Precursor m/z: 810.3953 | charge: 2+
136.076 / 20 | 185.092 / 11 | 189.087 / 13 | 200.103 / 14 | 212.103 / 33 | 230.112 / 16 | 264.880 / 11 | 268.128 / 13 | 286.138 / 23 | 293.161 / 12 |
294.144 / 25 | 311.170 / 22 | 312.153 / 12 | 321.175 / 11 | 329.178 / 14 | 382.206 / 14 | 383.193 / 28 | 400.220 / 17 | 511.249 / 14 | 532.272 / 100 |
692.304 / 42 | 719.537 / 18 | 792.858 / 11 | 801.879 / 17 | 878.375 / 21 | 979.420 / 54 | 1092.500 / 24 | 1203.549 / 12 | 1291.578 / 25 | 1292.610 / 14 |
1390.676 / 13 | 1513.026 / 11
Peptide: QTVAQITWC[+57.0215]PNSSK
P(correct): 0.99
Runners-up: none
Modified residues: carbamidomethylation on C9; Elemental formula: C69H110N20O23S; Calculated mass: 1618.7773 Da; Cleavages seen: 9 of 13; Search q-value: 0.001; Protein: Uncharacterized transmembrane protein DDB_G0281067 (DDB_G0281067, Q54UI0)
Peak labels: 200.103 [int. AQ]; 212.103 [b2-H2O+]; 230.112 [b2+]; 311.170 [b3-H2O+]; 312.153 [b3-NH3+]; 321.175 [y3+]; 329.178 [b3+]; 382.206 [b4-H2O+]; 383.193 [b4-NH3+]; 400.220 [b4+]; 511.249 [b5-NH3+]; 532.272 [y5+]; 692.304 [y6+]; 801.879 [precursor-NH3++]; 878.375 [y7+]; 979.420 [y8+]; 1092.500 [y9+]; 1203.549 [y10-NH3+]; 1291.578 [y11+]; 1390.676 [y12+]

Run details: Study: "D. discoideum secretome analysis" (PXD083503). The sample was sourced from Dictyostelium discoideum. The study asks which proteins starved Dictyostelium discoideum amoebae secrete, to list candidate bacteriolytic effectors acting against Pseudomonas aeruginosa. Secreted proteins from a cell-free supernatant of starved cells were identified by LC-MS/MS in a single run. The sample was digested using trypsin. Instrument for these spectra: Q Exactive.